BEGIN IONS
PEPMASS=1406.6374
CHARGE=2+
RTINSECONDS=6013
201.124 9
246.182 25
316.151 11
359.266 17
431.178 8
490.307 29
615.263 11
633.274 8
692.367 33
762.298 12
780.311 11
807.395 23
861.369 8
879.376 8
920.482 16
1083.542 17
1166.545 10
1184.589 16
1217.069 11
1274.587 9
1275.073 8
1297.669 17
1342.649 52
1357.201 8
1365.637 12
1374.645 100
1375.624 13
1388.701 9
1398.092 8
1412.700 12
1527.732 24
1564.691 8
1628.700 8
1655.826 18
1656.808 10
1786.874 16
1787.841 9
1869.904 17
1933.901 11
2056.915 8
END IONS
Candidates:
- TVDTSEM(+15.99)VM(+15.99)MKDDLTYLDSDMLVK 85%
- TVDTSEM(+15.99)VMM(+15.99)KDDLTYLDSDMLVK 15%
Same sequence; the site is what is uncertain.
Modified residues: oxidation on M7 and oxidation on M9; Molecular formula: C117H194N26O45S4; Bonds covered: 18 of 23; Measured neutral mass: 2811.260 Da
Ion assignments (first sequence): 246.182 y2; 359.266 y3; 490.307 y4; 692.367 y6; 807.395 y7; 920.482 y8; 1083.542 y9; 1184.589 y10; 1297.669 y11; 1412.700 y12; 1527.732 y13; 1655.826 y14; 1786.874 y15; 1933.901 y16; 201.124 b2; 316.151 b3; 633.274 b6; 780.311 b7; 879.376 b8; 1628.700 b14; 1869.904 y16-CH4SO; 615.263 b6-H2O; 762.298 b7-H2O; 861.369 b8-H2O; 1564.691 b14-CH4SO; 2056.915 b18-CH4SO; 1374.645 p-CH4SO++; 431.178 int. LDSD

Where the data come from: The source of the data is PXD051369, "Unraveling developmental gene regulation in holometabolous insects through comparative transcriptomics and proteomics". The material is from Bombyx mori. Conditions of this sample: material: whole animal; time: pupa, day 3 post-pupation; stage: pupa. Proteins were subjected to digestion with trypsin. Measured on Orbitrap Exploris 480 (HCD).